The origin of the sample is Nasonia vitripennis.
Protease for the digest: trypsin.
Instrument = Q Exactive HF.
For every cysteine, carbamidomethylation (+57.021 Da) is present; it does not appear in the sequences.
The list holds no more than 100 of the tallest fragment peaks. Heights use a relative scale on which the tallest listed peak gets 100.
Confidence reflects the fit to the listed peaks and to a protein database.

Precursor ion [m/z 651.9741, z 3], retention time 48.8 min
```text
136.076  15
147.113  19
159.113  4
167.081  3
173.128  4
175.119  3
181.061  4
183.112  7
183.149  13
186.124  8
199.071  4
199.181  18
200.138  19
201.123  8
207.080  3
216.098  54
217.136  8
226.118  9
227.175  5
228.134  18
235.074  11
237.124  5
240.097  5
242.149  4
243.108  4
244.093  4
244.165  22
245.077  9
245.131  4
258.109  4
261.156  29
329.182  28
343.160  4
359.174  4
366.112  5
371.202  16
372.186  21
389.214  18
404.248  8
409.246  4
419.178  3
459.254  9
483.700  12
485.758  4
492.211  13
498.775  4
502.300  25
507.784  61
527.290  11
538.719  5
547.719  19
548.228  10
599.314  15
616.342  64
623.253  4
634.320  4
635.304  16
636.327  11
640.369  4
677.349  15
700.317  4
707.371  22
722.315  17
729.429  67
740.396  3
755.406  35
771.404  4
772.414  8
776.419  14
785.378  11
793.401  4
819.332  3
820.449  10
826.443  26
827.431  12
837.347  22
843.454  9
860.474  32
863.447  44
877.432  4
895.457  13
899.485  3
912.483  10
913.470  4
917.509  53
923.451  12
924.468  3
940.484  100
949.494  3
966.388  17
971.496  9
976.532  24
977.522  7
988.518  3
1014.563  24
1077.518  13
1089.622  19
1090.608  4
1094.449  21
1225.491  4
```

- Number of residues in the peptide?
  16 residues.

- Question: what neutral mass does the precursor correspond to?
  From (m/z − 1.00728) × 3 we get 1952.900 Da.

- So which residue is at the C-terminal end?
  It is lysine (K).

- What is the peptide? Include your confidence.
  1. M(+15.99)SMKEVDEQMLNIQNK (0.90)
2. MSM(+15.99)KEVDEQMLNIQNK (0.05)
These differ only in where the modification sits.

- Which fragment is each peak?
  147.113 is y1, 207.080 is a2, 235.074 is b2, 261.156 is y2, 359.174 is internal MLN, 366.112 is b3, 371.202 is y3-H2O, 372.186 is y3-NH3, 389.214 is y3, 419.178 is b7++, 483.700 is b8++, 502.300 is y4, 538.719 is b9-H2O++, 599.314 is y5-NH3, 616.342 is y5, 623.253 is b5, 722.315 is b6, 729.429 is y6, 819.332 is b7-H2O, 837.347 is b7, 860.474 is y7, 966.388 is b8, 971.496 is y8-NH3, 988.518 is y8, 1094.449 is b9, 1225.491 is b10
Probable second peptide in the scan: LRQEIDANPPLAGAYTPK, charge 3, m/z 652.02; its peaks: 244.165 is y2, 527.290 is b4, 707.371 is y7, 755.406 is b6, 826.443 is b7, 917.509 is y9, 940.484 is b8, 1014.563 is y10